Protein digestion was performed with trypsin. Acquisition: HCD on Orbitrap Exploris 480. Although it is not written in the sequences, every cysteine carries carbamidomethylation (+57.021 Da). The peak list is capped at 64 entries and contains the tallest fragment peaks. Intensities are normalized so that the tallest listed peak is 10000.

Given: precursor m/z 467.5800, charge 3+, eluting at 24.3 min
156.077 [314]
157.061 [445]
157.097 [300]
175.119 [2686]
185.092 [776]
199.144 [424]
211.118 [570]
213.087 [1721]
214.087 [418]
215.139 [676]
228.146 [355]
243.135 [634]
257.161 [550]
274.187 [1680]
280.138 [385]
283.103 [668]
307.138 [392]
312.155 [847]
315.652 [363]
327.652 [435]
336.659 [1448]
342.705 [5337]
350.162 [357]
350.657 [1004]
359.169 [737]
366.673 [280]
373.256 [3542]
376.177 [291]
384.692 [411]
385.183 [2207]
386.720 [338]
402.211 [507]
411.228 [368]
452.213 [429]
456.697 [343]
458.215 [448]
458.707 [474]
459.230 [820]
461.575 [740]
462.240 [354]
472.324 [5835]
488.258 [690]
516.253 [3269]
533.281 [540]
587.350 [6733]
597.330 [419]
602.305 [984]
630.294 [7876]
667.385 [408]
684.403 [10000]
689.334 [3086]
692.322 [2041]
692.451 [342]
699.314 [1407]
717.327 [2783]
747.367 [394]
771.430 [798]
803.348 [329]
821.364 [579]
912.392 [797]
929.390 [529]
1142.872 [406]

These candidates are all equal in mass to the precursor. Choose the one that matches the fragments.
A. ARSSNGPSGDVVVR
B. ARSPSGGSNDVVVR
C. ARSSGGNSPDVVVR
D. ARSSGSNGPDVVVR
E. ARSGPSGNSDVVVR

C, i.e. ARSSGGNSPDVVVR. In terms of matched b and y ions, the counts are 9 for A, 7 for B, 16 for C, 13 for D and 7 for E.

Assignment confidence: very high
Fragment annotation: y1 +R = 175.119, y2 +V = 274.187, y3 +V = 373.256, y4 +V = 472.324, y5 +D = 587.350, y6 +P = 684.403, y6++ = 342.705, y7 +S = 771.430, b2 +AR = 228.146, b4 +SS = 402.211, b5 +G = 459.230, b6 +G = 516.253, b7 +N = 630.294, b7++ = 315.652, b8 +S = 717.327, b8++ = 359.169, y2-NH3 = 257.161, y6-NH3 = 667.385, b2-NH3 = 211.118, b4-NH3 = 385.183, b7-NH3++ = 307.138, b8-H2O = 699.314, b8-H2O++ = 350.162, b8-NH3++ = 350.657, b10-NH3 = 912.392, b10-NH3++ = 456.697, a6 = 488.258, a8 = 689.334, p-H2O+++ = 461.575, int(SP-CO) = 157.097, int(SP) = 185.092, int(VV) = 199.144, int(PD) = 213.087, int(PDV) = 312.155